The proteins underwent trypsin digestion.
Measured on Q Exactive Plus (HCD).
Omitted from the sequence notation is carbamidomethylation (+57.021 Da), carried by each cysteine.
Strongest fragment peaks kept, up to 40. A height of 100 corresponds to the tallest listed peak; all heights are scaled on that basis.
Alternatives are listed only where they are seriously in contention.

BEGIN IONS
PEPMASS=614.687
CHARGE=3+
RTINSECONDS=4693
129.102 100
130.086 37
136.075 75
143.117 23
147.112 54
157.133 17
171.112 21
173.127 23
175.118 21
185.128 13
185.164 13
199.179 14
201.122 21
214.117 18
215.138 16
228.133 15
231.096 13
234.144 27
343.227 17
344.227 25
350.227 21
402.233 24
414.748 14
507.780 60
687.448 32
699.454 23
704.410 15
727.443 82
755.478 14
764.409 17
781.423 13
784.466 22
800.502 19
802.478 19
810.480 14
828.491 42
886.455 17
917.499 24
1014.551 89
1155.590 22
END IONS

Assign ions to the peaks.
129.102: y1-18; 130.086: y1-17; 143.117: int LG-28; 147.112: y1; 171.112: int LG; 173.127: a2; 201.122: b2; 214.117: b4-17^2; 215.138: int LT; 234.144: y2; 344.227: y6^2; 414.748: b8^2; 507.780: y9^2; 687.448: y6; 727.443: b7; 784.466: y7-18; 802.478: y7; 810.480: b8-18; 828.491: b8; 917.499: y8; 1014.551: y9; 1155.590: b11

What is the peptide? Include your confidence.
SLRSLGLTPDDVRVVSK
ID confidence: confident